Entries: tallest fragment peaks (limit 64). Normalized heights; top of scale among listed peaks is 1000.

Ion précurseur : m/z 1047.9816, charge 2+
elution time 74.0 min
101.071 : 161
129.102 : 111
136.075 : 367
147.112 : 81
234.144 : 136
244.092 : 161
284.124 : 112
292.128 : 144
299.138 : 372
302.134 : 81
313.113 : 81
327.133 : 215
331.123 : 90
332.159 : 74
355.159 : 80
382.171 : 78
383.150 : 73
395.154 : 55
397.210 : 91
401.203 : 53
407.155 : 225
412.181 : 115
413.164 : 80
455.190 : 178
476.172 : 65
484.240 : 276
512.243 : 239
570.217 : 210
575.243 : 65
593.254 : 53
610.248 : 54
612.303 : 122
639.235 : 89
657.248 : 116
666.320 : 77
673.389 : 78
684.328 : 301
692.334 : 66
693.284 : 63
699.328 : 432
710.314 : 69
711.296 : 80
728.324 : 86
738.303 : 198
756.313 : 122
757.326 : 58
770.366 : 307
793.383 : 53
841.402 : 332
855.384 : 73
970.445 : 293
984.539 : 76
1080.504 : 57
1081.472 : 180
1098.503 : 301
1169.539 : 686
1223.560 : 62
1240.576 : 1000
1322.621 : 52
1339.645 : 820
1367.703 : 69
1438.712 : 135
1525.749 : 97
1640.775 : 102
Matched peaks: immonium Q (101.071), y1-H2O (129.102), immonium Y (136.075), y1 (147.112), y2 (234.144), int. QD (244.092), int. DSV-H2O (284.124), int. YQ (292.128), a2 (299.138), int. DSV (302.134), int. QDS-H2O (313.113), b2 (327.133), int. QDS (331.123), y3 (397.210), int. DSVV (401.203), int. YQD (407.155), b3 (455.190), y4 (484.240), b4 (570.217), b5-H2O (639.235), b5 (657.248), y6 (699.328), a6 (728.324), b6-H2O (738.303), b6 (756.313), y7 (770.366), y8 (841.402), b7 (855.384), y9 (970.445), y10-NH3 (1081.472), y10 (1098.503), y11 (1169.539), y12-NH3 (1223.560), y12 (1240.576), y13-NH3 (1322.621), y13 (1339.645), y14 (1438.712), y15 (1525.749), y16 (1640.775)
Likeliest peptide: YYQDSVVAAQEAASQSYSK, 99%
Elemental formula: C91H135N23O34
Precursor mass error: -2.6 ppm
Intensity explained: 80%
Backbone bonds with an ion: 16 of 18
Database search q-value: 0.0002

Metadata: Species of origin: Vibrio cholerae O1 biovar El Tor str. N16961. Sample conditions: material: cell lysate immunoprecipitate; genotype: wild type with SPA-tagged vcdP over-expression plasmid; treatment: anti-FLAG pull-down; medium: LB; time: mid-log phase. Protease used: trypsin. These are HCD spectra acquired on Q Exactive Plus.